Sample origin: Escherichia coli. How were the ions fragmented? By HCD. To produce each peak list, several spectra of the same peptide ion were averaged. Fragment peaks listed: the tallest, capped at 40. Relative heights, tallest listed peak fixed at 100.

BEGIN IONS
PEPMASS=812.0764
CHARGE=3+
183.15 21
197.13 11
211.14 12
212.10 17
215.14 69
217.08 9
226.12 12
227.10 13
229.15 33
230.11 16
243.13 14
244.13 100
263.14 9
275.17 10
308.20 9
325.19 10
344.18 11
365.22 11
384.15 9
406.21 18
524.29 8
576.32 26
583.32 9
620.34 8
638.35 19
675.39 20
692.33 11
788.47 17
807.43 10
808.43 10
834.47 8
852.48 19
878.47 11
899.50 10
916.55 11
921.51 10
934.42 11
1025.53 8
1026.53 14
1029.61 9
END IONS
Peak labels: 275.17 (y2) | 406.21 (y3) | 576.32 (y5) | 675.39 (y6) | 788.47 (y7) | 916.55 (y8) | 1029.61 (y9) | 243.13 (b2) | 899.50 (y8-NH3) | 808.43 (y15-NH3++) | 524.29 (b4-H2O) | 215.14 (a2) | 384.15 (int PGND)
Best candidate: ELLWEMPGNDGYLQLVGIMQK - probable
PTMs: none; Elemental formula: C110H172N26O32S2; Explained intensity: 35%; Protein: Ribonucleoside-diphosphate reductase 1 subunit alpha (nrdA, P00452); Location: 667-687